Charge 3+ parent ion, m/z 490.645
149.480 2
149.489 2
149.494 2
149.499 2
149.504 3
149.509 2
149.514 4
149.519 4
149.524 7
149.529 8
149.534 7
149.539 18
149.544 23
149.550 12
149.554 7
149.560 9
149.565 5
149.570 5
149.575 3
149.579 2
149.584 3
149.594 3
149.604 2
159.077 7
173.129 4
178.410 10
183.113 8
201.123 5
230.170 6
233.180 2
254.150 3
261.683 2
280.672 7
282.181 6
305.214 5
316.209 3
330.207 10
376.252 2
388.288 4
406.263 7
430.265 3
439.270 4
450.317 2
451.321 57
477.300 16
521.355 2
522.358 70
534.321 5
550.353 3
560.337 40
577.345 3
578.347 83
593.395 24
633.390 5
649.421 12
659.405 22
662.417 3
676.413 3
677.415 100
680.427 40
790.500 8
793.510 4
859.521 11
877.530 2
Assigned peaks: {"677.415": "b4", "578.347": "b3", "522.358": "y2", "451.321": "y1", "560.337": "b3-H2O", "680.427": "y4", "593.395": "y3", "659.405": "b4-H2O", "477.300": "b2", "649.421": "a4", "859.521": "b6-H2O", "183.113": "internal TV-H2O", "790.500": "b5", "406.263": "b1", "159.077": "internal SA", "305.214": "cleaved tag", "201.123": "internal TV", "793.510": "y5", "173.129": "internal TV-CO", "662.417": "y4-H2O", "550.353": "a3", "877.530": "b6", "261.683": "y2^2"}
Suggested sequence: (tmtpro)-TATVISAAK(tmtpro)
Posterior probability: 99%
Modifications: a TMTpro tag on the N-terminus and a TMTpro tag on K9 | Chemical formula: C53[13C]14H118N12[15N]4O19 | Share of listed intensity explained: 71% | Bonds covered: 8 of 8 | Source protein: BCAS3 microtubule associated cell migration factor (BCAS3, Q9H6U6) | Position in protein: 266-274 | Organism: Homo sapiens | Cleavage: one end was not made by the enzyme | Residues the ladder does not order: none

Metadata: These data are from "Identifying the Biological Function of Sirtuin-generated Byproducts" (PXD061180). Taxon: Homo sapiens. The sample: strain: HCT116; material: cell lysate; extract: soluble fraction after 48-58 °C heat gradient; multiplexed treatments: water control, O-acetyl-ADP-ribose, ADP-ribose, nicotinamide, NAD, AMP (1 mM each). Proteolysis: trypsin. The peptide ions were fragmented by HCD; the mass spectrometer was Orbitrap Fusion Lumos.